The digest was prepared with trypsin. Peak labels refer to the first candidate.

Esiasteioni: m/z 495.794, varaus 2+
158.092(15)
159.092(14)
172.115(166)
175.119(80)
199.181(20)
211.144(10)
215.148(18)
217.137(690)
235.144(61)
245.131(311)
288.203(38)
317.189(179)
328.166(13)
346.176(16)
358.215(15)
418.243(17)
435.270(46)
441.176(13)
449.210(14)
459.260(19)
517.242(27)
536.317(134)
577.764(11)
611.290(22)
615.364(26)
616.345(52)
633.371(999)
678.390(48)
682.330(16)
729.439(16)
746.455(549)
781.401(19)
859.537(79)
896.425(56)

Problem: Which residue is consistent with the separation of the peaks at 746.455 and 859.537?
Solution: The observed gap, 113.082, agrees with the residue mass of leucine or isoleucine (L/I), 113.084.

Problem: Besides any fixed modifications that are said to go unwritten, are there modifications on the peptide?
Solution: None to report.

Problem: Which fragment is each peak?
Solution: y(1)-NH3 at 158.09; y(1) at 175.12; internal-LP at 211.14; a(2) at 217.14; b(2) at 245.13; y(2) at 288.20; y(5)++ at 317.19; internal-PTF-H2O at 328.17; internal-PTF at 346.18; b(3) at 358.22; y(3)-NH3 at 418.24; y(3) at 435.27; internal-LPTF at 459.26; y(4) at 536.32; y(5)-H2O at 615.36; y(5)-NH3 at 616.35; y(5) at 633.37; y(6) at 746.46; y(7) at 859.54

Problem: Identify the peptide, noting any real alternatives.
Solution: {"MILPTFLR": "99%"}